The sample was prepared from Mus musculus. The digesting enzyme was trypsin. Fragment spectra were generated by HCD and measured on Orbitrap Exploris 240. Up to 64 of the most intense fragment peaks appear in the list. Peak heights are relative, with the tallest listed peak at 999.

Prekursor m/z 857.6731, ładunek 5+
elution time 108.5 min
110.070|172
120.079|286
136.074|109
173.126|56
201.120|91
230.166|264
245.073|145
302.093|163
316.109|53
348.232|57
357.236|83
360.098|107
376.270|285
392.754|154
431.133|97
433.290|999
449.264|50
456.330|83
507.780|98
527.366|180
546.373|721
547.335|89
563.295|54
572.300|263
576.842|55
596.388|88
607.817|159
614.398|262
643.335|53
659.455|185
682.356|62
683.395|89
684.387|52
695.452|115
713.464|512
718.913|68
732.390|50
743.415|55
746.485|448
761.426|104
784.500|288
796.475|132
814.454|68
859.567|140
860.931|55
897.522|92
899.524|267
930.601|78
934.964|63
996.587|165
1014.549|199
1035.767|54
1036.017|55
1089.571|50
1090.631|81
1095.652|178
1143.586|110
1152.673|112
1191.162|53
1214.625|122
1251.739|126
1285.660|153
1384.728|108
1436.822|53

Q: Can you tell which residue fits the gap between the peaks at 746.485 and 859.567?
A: A difference of 113.082 is observed; it matches leucine or isoleucine (L/I), residue mass 113.084.

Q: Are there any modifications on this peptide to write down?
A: Yes, the peptide carries a TMT 6/10/11-plex tag on the N-terminus, a TMT 6/10/11-plex tag on K16, oxidation on M27, carbamidomethylation on C29 and a TMT 6/10/11-plex tag on K36.

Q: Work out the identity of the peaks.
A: 376.270: y1 +K[TMT6plex], 433.290: y2 +G, 546.373: y3 +L, 659.455: y4 +I, 746.485: y5 +S, 859.567: y6 +I, 930.601: y7 +A, 1090.631: y8 +C[Carbamidomethyl], 456.330: b2 +[TMT6plex]-LI, 527.366: b3 +A, 614.398: b4 +S, 713.464: b5 +V, 784.500: b6 +A, 899.524: b7 +D, 1014.549: b8 +D, 1143.586: b9 +E, 1214.625: b10 +A, 1285.660: b11 +A, 1384.728: b12 +V, 596.388: b4-H2O, 695.452: b5-H2O, 173.126: internal TV-CO, 201.120: internal TV, 245.073: internal DE, 302.093: internal ADD, 316.109: internal DEA, 360.098: internal DDE, 431.133: internal ADDE, 683.395: internal PNNK[TMT6plex], 796.475: internal PNNK[TMT6plex]I, 897.522: internal PNNK[TMT6plex]IT, 230.166: cleaved tag

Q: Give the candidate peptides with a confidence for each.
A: [TMT6plex]-LIASVADDEAAVPNNK[TMT6plex]ITVVGVGQVGM[Oxidation]AC[Carbamidomethyl]AISILGK[TMT6plex] (almost certain, 99%)

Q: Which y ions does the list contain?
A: y1, y2, y3, y4, y5, y6, y7 and y8.

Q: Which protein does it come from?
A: L-lactate dehydrogenase B chain (Ldhb, P16125), residues 8 to 43.